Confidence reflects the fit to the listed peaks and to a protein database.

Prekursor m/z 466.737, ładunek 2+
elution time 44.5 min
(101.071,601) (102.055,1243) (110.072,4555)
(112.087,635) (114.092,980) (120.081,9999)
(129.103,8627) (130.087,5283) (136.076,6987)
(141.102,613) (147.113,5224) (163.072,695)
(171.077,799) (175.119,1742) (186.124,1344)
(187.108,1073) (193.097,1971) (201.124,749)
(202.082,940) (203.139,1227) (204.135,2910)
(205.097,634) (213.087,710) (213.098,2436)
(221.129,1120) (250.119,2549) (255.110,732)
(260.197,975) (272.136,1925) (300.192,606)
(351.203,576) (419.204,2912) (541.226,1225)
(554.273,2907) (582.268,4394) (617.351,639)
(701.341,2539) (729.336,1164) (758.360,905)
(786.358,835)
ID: RDFYFGK
ID confidence: 0.98
PTMs: none; Formula: C45H61N11O11; Calculated mass: 931.4552 Da; Intensity explained: 70%; Bond coverage: 5 of 6; Observed mass: 931.459 Da; Order taken from the database: R1-D2
Peak assignments: [(147.11, "y1"), (204.14, "y2"), (351.20, "y3"), (272.14, "b2"), (419.20, "b3"), (582.27, "b4"), (729.34, "b5"), (786.36, "b6"), (129.10, "y1-18"), (130.09, "y1-17"), (186.12, "y2-18"), (187.11, "y2-17"), (255.11, "b2-17"), (554.27, "a4"), (701.34, "a5"), (758.36, "a6"), (205.10, "internal FG"), (112.09, "imm R-17"), (120.08, "imm F"), (136.08, "imm Y")]

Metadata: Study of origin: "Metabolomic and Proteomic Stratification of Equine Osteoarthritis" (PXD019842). Sampled organism(s): Equus caballus. Sample details: material: synovial fluid; extract: ProteoMiner depleted. The proteins underwent trypsin digestion. These spectra were measured on Q Exactive.